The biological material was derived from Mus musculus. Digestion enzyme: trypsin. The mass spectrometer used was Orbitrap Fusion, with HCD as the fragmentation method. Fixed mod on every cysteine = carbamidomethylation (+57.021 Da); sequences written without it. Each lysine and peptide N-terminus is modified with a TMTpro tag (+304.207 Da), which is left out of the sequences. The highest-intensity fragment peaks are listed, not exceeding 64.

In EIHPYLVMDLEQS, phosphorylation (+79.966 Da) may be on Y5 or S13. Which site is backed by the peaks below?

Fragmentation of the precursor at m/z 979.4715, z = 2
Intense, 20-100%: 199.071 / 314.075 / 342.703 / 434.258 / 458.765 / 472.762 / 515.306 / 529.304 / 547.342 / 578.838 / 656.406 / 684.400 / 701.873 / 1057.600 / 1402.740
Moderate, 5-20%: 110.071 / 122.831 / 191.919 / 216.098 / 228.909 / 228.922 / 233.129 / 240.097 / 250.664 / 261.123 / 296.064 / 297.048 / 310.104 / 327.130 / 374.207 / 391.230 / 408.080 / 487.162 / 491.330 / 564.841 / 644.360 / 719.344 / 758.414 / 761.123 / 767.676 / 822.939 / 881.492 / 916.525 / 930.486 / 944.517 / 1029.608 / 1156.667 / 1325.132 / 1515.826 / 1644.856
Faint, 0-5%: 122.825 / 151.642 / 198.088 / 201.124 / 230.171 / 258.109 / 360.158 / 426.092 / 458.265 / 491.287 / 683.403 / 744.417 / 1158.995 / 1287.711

A modification at S13 accounts for b6++ at 529.304, b7++ at 578.838 and b9++ at 701.873, whereas one at Y5 does not. The position is S13, as in EIHPYLVMDLEQS[Phospho].

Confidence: almost certain
Peaks accounted for:
immonium H	110.071
y2-H3PO4+	216.098
PY-CO internal	233.129
EQ-H2O internal	240.097
EQ internal	258.109
PY internal	261.123
y2-H2O+	296.064
y2-NH3+	297.048
y2+	314.075
MDL internal	360.158
PYL internal	374.207
y3-NH3+	426.092
b1+	434.258
b6++	529.304
b2+	547.342
b7++	578.838
b8++	644.360
a3+	656.406
b3+	684.400
b9++	701.873
PYLVMD internal	719.344
b10++	758.414
b11++	822.939
a5+	916.525
prec-H3PO4++	930.486
b5+	944.517
a6+	1029.608
b6+	1057.600
b7+	1156.667
b8+	1287.711
b9+	1402.740
b10+	1515.826
b11+	1644.856